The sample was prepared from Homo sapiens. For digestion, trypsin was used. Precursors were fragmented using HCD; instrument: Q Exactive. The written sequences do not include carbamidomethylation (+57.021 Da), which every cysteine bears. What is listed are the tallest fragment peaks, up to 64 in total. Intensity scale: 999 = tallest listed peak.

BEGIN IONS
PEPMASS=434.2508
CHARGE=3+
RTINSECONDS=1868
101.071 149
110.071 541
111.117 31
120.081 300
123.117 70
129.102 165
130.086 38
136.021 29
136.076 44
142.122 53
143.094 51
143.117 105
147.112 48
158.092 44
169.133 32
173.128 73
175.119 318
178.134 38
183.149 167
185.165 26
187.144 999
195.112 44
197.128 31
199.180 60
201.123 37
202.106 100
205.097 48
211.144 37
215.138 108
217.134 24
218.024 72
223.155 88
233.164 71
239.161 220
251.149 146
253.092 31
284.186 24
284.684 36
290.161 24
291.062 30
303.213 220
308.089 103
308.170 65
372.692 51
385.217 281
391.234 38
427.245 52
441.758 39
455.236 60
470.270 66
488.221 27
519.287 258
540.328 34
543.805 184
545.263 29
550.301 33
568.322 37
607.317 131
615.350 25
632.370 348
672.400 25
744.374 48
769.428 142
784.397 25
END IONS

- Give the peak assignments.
  175.12: y1 +R, 303.21: y2 +K, 519.29: y4 +SQ[Deamidated], 632.37: y5 +L, 769.43: y6 +H, 385.22: y6^2, 441.76: y7^2 +L, 470.27: y8^2 +G, 543.81: y9^2 +F, 215.14: b2 +TL, 158.09: y1-NH3, 197.13: b2-H2O, 187.14: a2, 173.13: int. LS-CO, 201.12: int. LS, 205.10: int. FG, 223.16: int. LH-CO, 251.15: int. LH, 308.17: int. GLH, 455.24: int. FGLH, 110.07: imm(H), 120.08: imm(F)

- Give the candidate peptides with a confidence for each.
  * TLFGLHLSQ[Deamidated]KR (0.98)

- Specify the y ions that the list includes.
  y1, y2, y4, y5, y6, y7, y8 and y9.

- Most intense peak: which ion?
  Assignment for m/z 187.144: a2, i.e. the first 2 residues (TL), charge 1+, minus CO.